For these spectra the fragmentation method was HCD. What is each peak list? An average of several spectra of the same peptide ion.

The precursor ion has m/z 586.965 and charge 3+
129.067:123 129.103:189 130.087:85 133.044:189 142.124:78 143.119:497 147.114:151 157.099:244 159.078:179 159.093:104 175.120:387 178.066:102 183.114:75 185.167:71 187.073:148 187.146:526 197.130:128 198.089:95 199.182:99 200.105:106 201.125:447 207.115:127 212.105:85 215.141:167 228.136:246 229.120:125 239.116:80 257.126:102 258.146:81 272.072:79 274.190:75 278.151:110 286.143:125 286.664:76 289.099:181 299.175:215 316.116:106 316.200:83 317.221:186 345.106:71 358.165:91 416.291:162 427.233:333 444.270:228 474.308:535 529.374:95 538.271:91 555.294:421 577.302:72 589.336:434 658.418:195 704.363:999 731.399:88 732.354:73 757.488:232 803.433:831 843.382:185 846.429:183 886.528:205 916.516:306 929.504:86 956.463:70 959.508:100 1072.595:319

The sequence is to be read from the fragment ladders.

Precursor (3+) at m/z 586.965: neutral mass 1757.873 Da.

With water plus a proton (19.018) as the starting point, the y ladder from the C-terminus reads:
y1 175.120: +156.102 = R
y2 274.190: +99.070 = V
y4 474.308: +200.118 = a mass that would fit L/I + S, or T + V
y5 589.336: +115.028 = D
y6 704.363: +115.027 = D
y7 803.433: +99.070 = V
y8 916.516: +113.083 = L/I
Interval from the last y ion to the full peptide (MH+): 842.36 = a gap, left open

b ladder (N-terminus first), start = proton (1.007):
b2 228.136: +227.129 = a mass that would fit A + R, or L/I + N, or Q + V
b3 299.175: +71.039 = A
b4 427.233: +128.058 = Q
b5 555.294: +128.061 = Q
b? 843.382: +288.088 = a gap, left open
b? 956.463: +113.081 = L/I

Combined: [227.129]AQQ[288.088]LVDD[200.118]VR. These steps give only the mass of each gap. Leu and Ile weigh the same, so both are written L.

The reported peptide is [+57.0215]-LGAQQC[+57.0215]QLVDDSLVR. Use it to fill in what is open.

- [+57.0215]-LG: calculated 227.127, observed 227.129
- C[+57.0215]Q: calculated 288.089, observed 288.088
- SL: calculated 200.116, observed 200.118
Its calculated mass is 1757.873 Da, and the precursor gives 1757.873.

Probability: 99%
Labelled peaks: 175.120 [y1+], 274.190 [y2+], 474.308 [y4+], 589.336 [y5+], 704.363 [y6+], 803.433 [y7+], 916.516 [y8+], 228.136 [b2+], 299.175 [b3+], 427.233 [b4+], 555.294 [b5+], 843.382 [b7+], 956.463 [b8+], 538.271 [b5-NH3+], 143.119 [a1+], 129.067 [int(GA)], 183.114 [int(SL-H2O)], 200.105 [int(AQ)], 201.125 [int(SL)], 257.126 [int(QQ)], 289.099 [int(QC[+57.0215])], 133.044 [immonium C(cam)]